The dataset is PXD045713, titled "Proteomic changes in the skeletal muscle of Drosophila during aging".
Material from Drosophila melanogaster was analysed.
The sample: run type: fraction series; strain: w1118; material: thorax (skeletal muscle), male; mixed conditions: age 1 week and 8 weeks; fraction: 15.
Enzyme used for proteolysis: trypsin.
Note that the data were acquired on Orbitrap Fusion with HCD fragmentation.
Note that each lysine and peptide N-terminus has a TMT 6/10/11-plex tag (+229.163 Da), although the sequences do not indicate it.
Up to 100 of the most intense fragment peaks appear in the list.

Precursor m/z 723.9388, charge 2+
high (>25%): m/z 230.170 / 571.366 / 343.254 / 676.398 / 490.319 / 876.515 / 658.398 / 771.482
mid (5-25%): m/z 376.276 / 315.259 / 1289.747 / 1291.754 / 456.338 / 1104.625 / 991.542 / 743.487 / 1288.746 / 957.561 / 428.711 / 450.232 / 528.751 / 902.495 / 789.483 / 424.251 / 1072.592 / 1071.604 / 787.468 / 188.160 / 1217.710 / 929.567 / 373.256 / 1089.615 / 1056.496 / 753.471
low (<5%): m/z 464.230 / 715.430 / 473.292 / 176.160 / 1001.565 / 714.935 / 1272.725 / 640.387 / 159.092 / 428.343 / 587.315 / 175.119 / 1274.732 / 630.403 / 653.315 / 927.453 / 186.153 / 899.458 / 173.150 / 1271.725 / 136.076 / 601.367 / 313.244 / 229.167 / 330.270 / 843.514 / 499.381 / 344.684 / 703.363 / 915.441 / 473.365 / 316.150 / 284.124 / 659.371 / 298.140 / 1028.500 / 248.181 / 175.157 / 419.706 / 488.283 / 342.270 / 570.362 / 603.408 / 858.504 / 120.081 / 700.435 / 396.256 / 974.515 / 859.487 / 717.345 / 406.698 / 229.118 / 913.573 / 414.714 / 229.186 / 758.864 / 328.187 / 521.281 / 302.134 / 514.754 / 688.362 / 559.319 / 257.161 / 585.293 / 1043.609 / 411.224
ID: LLDSLWNK (99%)
PTMs: only the fixed ones; Molecular formula: C62[13C]8H113N13[15N]2O17; Calculated mass: 1445.8648 Da; Share of listed intensity explained: 68%; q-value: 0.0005; Protein match: COP9 signalosome complex subunit 5 (CSN5, Q9XZ58); Organism: Drosophila melanogaster; Neutral mass: 1445.863 Da; Residues the ladder does not order: none
Identified fragments:
230.17 cleaved tag
571.37 b3
343.25 b1
676.40 y3
490.32 y2
876.52 y5
658.40 b4
771.48 b5
376.28 y1
315.26 a1
456.34 b2
1104.63 y7
991.54 y6
743.49 a5
957.56 b6
789.48 y4
1071.60 b7
929.57 a6
753.47 b5-H2O
715.43 p-NH3++
473.29 y2-NH3
714.94 p-H2O++
640.39 b4-H2O
159.09 immonium W
428.34 a2
630.40 a4
316.15 int. LDS
659.37 y3-NH3
298.14 int. LDS-H2O
858.50 y5-H2O
974.52 y6-NH3
859.49 y5-NH3
229.12 int. LD
1043.61 a7